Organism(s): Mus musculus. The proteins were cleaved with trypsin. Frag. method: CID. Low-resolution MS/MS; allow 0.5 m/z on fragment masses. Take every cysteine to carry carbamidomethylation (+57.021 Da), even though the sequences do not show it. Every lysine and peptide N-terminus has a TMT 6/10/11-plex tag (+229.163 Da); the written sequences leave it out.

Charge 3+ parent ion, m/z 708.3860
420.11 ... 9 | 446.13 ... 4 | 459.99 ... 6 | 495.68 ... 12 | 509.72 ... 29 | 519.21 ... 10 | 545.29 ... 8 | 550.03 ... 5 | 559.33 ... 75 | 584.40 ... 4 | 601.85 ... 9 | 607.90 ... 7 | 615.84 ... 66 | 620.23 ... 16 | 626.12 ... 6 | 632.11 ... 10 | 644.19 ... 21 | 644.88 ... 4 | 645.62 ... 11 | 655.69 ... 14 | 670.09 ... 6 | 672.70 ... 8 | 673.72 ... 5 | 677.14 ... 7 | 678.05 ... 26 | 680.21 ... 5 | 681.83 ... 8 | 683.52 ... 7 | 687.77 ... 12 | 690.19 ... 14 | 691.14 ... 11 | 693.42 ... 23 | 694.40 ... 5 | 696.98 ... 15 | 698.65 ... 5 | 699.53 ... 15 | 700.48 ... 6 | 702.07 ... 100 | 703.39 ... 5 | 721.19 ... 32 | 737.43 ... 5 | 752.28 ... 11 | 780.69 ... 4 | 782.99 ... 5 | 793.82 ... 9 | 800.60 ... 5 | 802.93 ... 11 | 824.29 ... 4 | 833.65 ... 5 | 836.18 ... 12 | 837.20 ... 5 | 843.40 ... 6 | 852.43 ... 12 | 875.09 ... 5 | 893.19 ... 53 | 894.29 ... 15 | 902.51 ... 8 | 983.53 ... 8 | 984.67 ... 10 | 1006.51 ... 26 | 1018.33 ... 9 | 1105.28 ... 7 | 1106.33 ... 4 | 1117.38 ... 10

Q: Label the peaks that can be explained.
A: 420.11 is y4; 519.21 is y5 +V; 620.23 is y6 +T; 721.19 is y7 +T; 836.18 is y8 +D; 893.19 is y9 +G; 1006.51 is y10 +L; 1105.28 is y11 +V; 1018.33 is b6; 509.72 is b6(2+); 1117.38 is b7 +V; 559.33 is b7(2+); 615.84 is b8(2+) +L; 702.07 is b10(2+) +GD; 752.28 is b11(2+) +T; 802.93 is b12(2+) +T; 852.43 is b13(2+) +V; 793.82 is b12-H2O(2+); 644.19 is b9(2+) or b3-H2O; 837.20 is y8 iso1; 894.29 is y9 iso1; 1106.33 is y11 iso1

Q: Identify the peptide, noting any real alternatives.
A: FREWAVVLGDTTVTSGR (prob. 0.99)

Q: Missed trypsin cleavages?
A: Missed after R2; count 1.

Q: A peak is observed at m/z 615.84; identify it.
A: The peak at m/z 615.84 is b8(2+): the first 8 residues (FREWAVVL), charge 2+.

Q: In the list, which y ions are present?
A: y4, y5, y6, y7, y8, y9, y10 and y11.